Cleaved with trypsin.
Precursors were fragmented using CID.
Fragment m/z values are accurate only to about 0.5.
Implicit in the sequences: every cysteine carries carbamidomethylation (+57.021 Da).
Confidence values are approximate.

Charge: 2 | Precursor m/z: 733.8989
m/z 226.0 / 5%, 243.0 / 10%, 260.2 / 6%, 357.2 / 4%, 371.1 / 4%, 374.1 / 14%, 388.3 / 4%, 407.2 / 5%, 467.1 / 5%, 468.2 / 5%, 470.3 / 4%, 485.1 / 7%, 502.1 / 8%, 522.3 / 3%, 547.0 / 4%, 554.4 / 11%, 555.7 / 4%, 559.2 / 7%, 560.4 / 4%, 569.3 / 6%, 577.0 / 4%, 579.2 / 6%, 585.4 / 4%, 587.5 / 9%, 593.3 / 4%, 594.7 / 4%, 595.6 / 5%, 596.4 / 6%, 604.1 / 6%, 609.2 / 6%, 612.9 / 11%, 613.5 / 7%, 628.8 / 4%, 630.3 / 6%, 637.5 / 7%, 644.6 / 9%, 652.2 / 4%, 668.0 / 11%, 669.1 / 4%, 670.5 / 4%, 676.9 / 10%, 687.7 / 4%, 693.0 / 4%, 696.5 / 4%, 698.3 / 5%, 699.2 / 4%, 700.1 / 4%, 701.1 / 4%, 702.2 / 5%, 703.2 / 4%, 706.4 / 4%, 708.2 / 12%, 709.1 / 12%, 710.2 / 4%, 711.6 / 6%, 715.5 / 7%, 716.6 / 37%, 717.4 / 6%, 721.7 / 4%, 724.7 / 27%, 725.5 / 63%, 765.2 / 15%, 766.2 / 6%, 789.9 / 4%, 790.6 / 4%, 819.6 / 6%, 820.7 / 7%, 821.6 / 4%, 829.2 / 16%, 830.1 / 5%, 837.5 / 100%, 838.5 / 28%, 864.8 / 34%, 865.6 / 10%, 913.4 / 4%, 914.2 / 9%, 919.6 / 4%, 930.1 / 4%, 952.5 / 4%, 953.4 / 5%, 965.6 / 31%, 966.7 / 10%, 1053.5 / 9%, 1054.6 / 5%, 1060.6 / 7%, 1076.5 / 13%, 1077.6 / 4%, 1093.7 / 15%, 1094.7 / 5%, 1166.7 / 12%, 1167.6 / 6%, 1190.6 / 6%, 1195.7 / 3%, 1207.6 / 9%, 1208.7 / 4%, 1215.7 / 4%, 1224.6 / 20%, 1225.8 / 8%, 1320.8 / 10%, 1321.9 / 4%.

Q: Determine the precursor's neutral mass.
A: Take the m/z, subtract 1.00728, multiply what remains by 2, and you get 1465.783 Da.

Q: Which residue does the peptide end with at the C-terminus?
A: Residue: lysine (K).

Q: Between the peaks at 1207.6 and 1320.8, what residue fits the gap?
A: A difference of 113.2 is observed; it matches leucine or isoleucine (L/I), residue mass 113.1.

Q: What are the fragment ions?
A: y7 at 837.5, y8 at 965.6, y7+i at 838.5, precursor-H2O(2+) at 724.7, y10 at 1224.6, y9 at 1093.7, b3 at 374.1, y9-NH3 at 1076.5, y4 at 554.4, y10(2+) at 612.9, y11-H2O(2+) at 668.0, b11 at 1320.8, y8+i at 966.7, b2 at 243.0, y11(2+) at 676.9, b10 at 1207.6, y10+i at 1225.8, b4 at 502.1, b4-NH3 at 485.1, b9 at 1060.6, b5 at 630.3, y7-H2O at 819.6, y2 at 260.2, b10-NH3 at 1190.6, y9+i at 1094.7, b2-NH3 at 226.0, y3 at 407.2, b8 at 913.4, y9-NH3+i at 1077.6, b3-NH3 at 357.2, b11+i at 1321.9, b10+i at 1208.7

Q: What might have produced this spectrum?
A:
1. NQMQKPSVFFLK [0.99]

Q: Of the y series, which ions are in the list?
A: y2, y3, y4, y7, y8, y9, y10 and y11.

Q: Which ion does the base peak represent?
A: That peak, m/z 837.5, is y7: the last 7 residues (PSVFFLK), charge 1+.

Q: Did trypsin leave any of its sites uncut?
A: None present.